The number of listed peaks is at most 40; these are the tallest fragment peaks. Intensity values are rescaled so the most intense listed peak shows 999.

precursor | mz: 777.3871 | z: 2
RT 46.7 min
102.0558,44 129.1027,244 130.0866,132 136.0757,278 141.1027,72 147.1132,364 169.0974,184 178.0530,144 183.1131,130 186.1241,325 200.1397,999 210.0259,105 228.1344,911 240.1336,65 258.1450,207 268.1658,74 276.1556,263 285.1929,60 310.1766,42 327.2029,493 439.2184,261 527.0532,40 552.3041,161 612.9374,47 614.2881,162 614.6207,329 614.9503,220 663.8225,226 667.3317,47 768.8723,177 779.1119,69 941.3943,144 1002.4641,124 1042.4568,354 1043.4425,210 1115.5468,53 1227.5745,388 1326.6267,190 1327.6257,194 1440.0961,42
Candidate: NLVK[Carbamidomethyl]TNC[Carbamidomethyl]DLYEK
Reliability: 90%
Theoretical neutral mass: 1552.7555 Da
Cleavages seen: 9 of 11
Residues the ladder does not order: N1-L2, N6-C7
Assigned peaks:
102.0558,44(imm E) 129.1027,244(y1-H2O) 130.0866,132(y1-NH3) 136.0757,278(imm Y) 141.1027,72(unknown) 147.1132,364(y1) 169.0974,184(unknown) 178.0530,144(unknown) 183.1131,130(unknown) 186.1241,325(unknown) 200.1397,999(a2) 210.0259,105(unknown) 228.1344,911(b2) 240.1336,65(unknown) 258.1450,207(y2-H2O) 268.1658,74(unknown) 276.1556,263(y2) 285.1929,60(int. VK[Carbamidomethyl]) 310.1766,42(b3-NH3) 327.2029,493(b3) 439.2184,261(y3) 527.0532,40(unknown) 552.3041,161(y4) 612.9374,47(unknown) 614.2881,162(y9^2) 614.6207,329(unknown) 614.9503,220(unknown) 663.8225,226(y10^2) 667.3317,47(y5) 768.8723,177(precursor-NH3^2) 779.1119,69(unknown) 941.3943,144(y7) 1002.4641,124(b8) 1042.4568,354(y8) 1043.4425,210(unknown) 1115.5468,53(b9) 1227.5745,388(y9) 1326.6267,190(y10) 1327.6257,194(y10 isotope) 1440.0961,42(unknown)

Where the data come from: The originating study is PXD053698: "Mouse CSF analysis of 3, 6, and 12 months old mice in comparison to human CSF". The study covers Homo sapiens and Mus musculus. The sample: material: cerebrospinal fluid. Proteolytic enzyme: trypsin. Acquisition: HCD on Q Exactive.